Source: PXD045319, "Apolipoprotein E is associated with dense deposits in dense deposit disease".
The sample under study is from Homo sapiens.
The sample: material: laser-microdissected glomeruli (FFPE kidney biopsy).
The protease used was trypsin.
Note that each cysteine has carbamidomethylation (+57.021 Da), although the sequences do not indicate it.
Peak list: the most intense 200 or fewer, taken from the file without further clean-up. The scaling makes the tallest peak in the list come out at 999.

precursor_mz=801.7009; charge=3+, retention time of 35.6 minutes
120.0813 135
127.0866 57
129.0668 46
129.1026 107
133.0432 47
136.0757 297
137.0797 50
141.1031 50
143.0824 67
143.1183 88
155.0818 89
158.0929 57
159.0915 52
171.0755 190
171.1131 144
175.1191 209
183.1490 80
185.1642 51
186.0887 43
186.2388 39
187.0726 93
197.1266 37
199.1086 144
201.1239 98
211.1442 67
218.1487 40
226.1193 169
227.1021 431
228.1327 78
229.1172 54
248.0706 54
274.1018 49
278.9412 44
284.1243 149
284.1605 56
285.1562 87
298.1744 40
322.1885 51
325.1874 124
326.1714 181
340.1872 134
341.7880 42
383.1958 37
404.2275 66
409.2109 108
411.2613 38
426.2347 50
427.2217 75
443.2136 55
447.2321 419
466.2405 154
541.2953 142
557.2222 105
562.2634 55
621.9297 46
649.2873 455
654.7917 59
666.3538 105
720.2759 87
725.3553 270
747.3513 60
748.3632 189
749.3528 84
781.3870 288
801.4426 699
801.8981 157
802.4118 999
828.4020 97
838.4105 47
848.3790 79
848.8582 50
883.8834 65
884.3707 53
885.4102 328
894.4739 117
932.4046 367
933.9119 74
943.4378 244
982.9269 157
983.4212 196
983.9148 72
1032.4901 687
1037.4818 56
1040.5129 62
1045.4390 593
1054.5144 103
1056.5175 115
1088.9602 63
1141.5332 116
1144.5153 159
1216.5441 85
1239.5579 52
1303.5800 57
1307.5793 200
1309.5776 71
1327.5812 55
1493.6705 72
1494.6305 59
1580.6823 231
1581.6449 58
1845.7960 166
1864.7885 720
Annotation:
* 133.0432 = immonium C(cam)
* 136.0757 = immonium Y
* 137.0797 = immonium Y iso1
* 158.0929 = y1-NH3
* 175.1191 = y1
* 183.1490 = a2
* 186.0887 = int(GAG)
* 211.1442 = b2
* 274.1018 = int(ADS)
* 284.1243 = int(PAD)
* 298.1744 = int(VTP)
* 326.1714 = int(PQ[Deamidated]V)
* 340.1872 = b3
* 427.2217 = int(PQ[Deamidated]VT)
* 443.2136 = y9^2
* 447.2321 = y5
* 557.2222 = int(PADSGE)
* 562.2634 = y6
* 649.2873 = y7
* 748.3632 = y8
* 883.8834 = y17^2
* 885.4102 = y9
* 932.4046 = y18^2
* 982.9269 = y19^2
* 983.4212 = y19^2 iso1
* 983.9148 = y19^2 iso2
* 1045.4390 = y10
* 1144.5153 = y11
* 1307.5793 = y12
* 1493.6705 = y14
* 1580.6823 = y15
* 1845.7960 = y18-H2O
Peptide: IPQ[Deamidated]VTPADSGEYVCHVSN[Deamidated]GAGSR [secure]
Monoisotopic mass: 2402.0809 Da
Bonds covered: 16 of 22
Protein: Basement membrane-specific heparan sulfate proteoglycan core protein (HSPG2, P98160)
Protein's organism: Homo sapiens
Precursor neutral mass: 2402.081 Da
Order not fixed by the main ion series: I1-P2, A7-D8, G10-E11, G19-S22